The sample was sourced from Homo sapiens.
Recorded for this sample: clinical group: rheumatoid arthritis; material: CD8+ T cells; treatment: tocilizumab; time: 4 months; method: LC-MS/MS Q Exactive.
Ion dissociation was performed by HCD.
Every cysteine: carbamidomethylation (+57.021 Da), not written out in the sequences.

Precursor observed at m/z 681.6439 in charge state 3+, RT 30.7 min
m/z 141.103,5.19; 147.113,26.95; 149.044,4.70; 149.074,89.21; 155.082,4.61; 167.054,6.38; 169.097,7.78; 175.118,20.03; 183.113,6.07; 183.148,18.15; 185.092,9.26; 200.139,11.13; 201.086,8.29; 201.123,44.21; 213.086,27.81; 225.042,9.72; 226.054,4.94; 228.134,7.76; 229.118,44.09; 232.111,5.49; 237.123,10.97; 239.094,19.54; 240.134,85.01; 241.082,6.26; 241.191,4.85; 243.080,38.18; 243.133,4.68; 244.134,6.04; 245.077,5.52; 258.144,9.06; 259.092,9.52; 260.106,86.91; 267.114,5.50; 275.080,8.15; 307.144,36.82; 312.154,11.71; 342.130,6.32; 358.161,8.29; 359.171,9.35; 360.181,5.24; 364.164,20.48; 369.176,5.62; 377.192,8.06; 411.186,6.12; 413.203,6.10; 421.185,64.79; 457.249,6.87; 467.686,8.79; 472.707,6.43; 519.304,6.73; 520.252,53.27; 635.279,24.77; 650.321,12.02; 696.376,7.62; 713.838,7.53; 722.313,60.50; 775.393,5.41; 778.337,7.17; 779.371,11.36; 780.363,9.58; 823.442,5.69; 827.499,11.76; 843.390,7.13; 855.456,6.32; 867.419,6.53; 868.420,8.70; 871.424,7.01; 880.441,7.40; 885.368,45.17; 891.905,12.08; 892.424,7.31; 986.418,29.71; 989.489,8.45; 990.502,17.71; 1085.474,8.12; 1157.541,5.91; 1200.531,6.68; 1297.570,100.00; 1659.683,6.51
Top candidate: MQVEEKPDVTYSDVGGCK as its M+1 isotope
Confidence: strong
Elemental formula: C85H136N22O32S2
Monoisotopic mass: 2040.9132 Da
Protein: 26S proteasome regulatory subunit 7 (PSMC2, P35998)
Protein positions: 164-181
Organism: Homo sapiens
Residues the ladder does not order: M1-Q2, E4-K6
Peak labels:
1297.570 y12
260.106 b2
240.134 internal-EK-H2O
421.185 y4
722.313 y7
520.252 y5
885.368 y8
201.123 internal-VT
229.118 internal-VE
243.080 b2-NH3
307.144 y2
986.418 y9
213.086 internal-PD
147.113 y1
635.279 y6
364.164 y3
891.905 y16^2+
312.154 internal-PDV
200.139 internal-QV-CO
259.092 internal-EE
359.171 b3
185.092 internal-PD-CO
258.144 internal-EK
358.161 internal-VEE
275.080 internal-GGC
1085.474 y10
228.134 internal-QV
1200.531 y11
241.082 internal-EE-H2O
413.203 internal-PDVT
183.113 internal-VT-H2O
1157.541 b10
232.111 a2